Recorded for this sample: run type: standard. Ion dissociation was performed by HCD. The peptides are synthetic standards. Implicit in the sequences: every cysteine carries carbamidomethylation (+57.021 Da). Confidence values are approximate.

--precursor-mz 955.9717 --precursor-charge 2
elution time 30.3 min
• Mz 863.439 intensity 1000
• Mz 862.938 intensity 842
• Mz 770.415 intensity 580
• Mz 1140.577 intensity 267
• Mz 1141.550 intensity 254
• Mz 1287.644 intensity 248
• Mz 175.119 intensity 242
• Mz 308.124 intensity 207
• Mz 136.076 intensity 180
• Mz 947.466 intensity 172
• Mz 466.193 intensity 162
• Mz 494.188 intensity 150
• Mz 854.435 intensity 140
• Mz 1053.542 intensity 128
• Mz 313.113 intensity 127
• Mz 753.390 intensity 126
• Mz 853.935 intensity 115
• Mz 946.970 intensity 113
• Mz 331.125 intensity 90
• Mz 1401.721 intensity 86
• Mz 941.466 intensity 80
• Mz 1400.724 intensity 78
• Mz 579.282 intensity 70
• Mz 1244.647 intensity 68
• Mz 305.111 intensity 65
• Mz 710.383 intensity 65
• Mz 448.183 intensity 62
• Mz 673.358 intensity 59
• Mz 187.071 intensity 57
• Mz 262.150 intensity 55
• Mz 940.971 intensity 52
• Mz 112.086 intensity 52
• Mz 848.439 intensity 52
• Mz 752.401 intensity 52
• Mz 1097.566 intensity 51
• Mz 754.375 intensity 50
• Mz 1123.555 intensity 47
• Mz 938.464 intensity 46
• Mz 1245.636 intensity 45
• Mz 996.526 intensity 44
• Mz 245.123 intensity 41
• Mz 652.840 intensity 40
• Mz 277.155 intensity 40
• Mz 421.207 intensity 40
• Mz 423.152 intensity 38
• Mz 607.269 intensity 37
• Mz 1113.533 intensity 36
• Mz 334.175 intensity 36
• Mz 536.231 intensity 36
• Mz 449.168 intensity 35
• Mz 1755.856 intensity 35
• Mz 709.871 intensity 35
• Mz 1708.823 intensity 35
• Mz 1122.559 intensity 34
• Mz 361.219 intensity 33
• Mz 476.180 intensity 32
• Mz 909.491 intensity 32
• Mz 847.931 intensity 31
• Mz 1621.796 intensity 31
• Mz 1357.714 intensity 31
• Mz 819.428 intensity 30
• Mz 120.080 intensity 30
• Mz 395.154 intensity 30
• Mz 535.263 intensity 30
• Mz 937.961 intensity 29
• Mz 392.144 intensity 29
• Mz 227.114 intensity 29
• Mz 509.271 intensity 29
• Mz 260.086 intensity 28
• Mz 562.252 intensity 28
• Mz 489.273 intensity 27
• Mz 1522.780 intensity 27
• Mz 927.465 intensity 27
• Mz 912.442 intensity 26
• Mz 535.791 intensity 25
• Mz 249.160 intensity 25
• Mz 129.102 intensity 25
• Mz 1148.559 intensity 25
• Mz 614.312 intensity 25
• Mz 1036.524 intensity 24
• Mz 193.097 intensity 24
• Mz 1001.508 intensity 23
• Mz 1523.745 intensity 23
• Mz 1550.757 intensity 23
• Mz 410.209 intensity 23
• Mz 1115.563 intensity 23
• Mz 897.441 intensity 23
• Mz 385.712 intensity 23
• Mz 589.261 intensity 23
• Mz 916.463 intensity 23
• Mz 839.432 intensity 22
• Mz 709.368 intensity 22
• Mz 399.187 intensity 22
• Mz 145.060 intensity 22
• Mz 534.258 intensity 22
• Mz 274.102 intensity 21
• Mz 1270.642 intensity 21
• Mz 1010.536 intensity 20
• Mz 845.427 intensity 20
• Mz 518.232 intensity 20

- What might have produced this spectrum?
  ADSGYLFSGSRPPSQVSR (prob. 0.99)

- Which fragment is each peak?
  imm. R-NH3 112.086
imm. F 120.080
imm. Y 136.076
internal SG 145.060
y1 175.119
b2 187.071
y2-NH3 245.123
internal YL-CO 249.160
internal DSG 260.086
y2 262.150
b3 274.102
internal YL 277.155
internal SGY 308.124
b4-H2O 313.113
b4 331.125
internal GYL 334.175
y3 361.219
internal SGYL 421.207
internal DSGY 423.152
a5 466.193
b5-H2O 476.180
y4 489.273
b5 494.188
internal PPSQV 509.271
y10 2+ 535.791
b11-H2O 2+ 562.252
b6-H2O 589.261
b6 607.269
y12 2+ 652.840
y6 673.358
y13 2+ 709.368
y13 2+ iso1 709.871
y7-H2O 752.401
y7-NH3 753.390
y7 770.415
y15 2+ 819.428
y16-H2O 2+ 853.935
y16-NH3 2+ 854.435
y16 2+ 862.938
y16 2+ iso1 863.439
y8-NH3 909.491
precursor-H2O 2+ 946.970
precursor-NH3 2+ 947.466
y9-NH3 996.526
y10-NH3 1053.542
y11-NH3 1140.577
y12-NH3 1287.644
y13-NH3 1400.724
y13-NH3 iso1 1401.721